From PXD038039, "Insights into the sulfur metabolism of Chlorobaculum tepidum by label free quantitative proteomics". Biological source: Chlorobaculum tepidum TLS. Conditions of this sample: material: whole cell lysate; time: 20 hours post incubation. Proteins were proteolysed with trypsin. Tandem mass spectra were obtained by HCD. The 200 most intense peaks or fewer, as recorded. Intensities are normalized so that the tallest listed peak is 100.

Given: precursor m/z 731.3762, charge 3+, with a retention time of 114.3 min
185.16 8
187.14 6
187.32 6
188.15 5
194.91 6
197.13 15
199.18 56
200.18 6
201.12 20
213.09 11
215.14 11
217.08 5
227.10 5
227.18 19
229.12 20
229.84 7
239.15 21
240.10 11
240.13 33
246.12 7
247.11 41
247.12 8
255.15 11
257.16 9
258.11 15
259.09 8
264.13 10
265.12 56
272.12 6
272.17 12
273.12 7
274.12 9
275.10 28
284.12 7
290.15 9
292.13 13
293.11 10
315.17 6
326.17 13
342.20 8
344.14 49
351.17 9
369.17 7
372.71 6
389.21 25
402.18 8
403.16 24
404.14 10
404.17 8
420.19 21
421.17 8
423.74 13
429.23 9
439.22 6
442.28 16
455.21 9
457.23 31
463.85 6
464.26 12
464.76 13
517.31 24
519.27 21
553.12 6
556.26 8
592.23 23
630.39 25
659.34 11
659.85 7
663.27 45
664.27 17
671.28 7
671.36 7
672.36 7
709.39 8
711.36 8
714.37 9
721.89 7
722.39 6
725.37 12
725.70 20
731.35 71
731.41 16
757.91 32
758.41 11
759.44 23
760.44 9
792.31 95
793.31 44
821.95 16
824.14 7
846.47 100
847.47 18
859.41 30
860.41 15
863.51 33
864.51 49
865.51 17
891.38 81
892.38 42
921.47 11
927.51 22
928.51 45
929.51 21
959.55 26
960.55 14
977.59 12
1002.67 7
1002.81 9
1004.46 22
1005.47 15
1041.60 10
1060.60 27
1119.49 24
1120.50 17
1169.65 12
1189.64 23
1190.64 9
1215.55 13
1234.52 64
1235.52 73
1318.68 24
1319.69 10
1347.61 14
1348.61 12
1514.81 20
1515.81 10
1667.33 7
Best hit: EYEQKPVEETLSELKVDR
Assignment confidence: secure
Alternative assignments: none
Chemical formula: C95H154N24O35
Calculated monoisotopic mass: 2191.1008 Da
Error: +2.7 ppm
Backbone bonds with an ion: 14 of 17
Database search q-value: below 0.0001
Organism: Chlorobaculum tepidum
Measured neutral mass: 2191.107 Da
Labelled peaks:
290.15,y2 +DR
389.21,y3 +V
517.31,y4 +K
630.39,y5 +L
759.44,y6 +E
846.47,y7 +S
423.74,y7 2+
959.55,y8 +L
1060.60,y9 +T
1189.64,y10 +E
1318.68,y11 +E
709.39,y12 2+ +V
1514.81,y13 +P
757.91,y13 2+
821.95,y14 2+ +K
293.11,b2 +EY
273.12,y2-NH3
275.10,b2-H2O
404.14,b3-H2O
1215.55,b10-H2O
265.12,a2
725.37,p-H2O 3+
725.70,p-NH3 3+
326.17,internal PVE
455.21,internal PVEE
556.26,internal PVEET
758.41,y13 2+ isotope
760.44,y6 isotope
847.47,y7 isotope
960.55,y8 isotope
1190.64,y10 isotope
1319.69,y11 isotope
1515.81,y13 isotope